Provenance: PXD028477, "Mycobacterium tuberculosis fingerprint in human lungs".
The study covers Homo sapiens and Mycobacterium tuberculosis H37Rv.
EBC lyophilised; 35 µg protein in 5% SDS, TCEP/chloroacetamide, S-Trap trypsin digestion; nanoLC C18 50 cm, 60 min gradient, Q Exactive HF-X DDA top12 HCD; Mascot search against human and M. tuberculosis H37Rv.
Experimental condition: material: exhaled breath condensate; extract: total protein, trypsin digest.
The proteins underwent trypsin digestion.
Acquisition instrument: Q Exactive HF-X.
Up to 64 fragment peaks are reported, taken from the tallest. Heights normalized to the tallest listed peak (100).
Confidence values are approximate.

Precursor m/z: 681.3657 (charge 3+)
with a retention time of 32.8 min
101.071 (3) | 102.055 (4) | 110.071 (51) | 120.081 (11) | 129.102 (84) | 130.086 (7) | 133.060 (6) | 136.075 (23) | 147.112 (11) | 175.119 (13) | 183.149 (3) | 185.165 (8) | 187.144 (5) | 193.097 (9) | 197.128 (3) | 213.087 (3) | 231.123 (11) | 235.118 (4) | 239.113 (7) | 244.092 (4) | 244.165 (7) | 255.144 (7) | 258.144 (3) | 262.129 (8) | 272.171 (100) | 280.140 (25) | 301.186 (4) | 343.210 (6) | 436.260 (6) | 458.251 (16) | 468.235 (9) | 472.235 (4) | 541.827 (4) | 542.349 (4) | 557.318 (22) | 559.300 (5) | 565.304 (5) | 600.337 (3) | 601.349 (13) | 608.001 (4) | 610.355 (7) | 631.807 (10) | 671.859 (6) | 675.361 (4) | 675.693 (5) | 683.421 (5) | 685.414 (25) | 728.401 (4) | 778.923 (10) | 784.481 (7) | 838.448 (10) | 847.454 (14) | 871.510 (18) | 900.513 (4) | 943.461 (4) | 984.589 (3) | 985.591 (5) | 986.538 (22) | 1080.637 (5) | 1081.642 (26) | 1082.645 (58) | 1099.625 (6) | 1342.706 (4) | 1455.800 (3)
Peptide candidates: {"GYKHTLN(deam)QIDSVKVWPR": "fair, 70%", "GYKHTLNQ(deam)IDSVKVWPR": "speculative, 30%"}
These differ only in where the modification sits.
Neutral mass: 2041.075 Da
Peak annotations (first sequence):
ion	m/z
y1 +R	175.119
y2 +P	272.171
y3 +W	458.251
y4 +V	557.318
y5 +K	685.414
y5(2+)	343.210
y6 +V	784.481
y7 +S	871.510
y7(2+)	436.260
y8 +D	986.538
y9 +I	1099.625
y11 +N(deam)Q	1342.706
y11(2+)	671.859
y12 +L	1455.800
y12(2+)	728.401
y13(2+) +T	778.923
y14(2+) +H	847.454
y14(3+)	565.304
y15(3+) +K	608.001
b8	943.461
b8(2+)	472.235
y2-NH3	255.144
y14-H2O(2+)	838.448
b4-H2O	468.235
a2	193.097
p-H2O(3+)	675.361
p-NH3(3+)	675.693
int HT	239.113
int N(deam)Q	244.092
imm Q	101.071
imm H	110.071
imm Y	136.075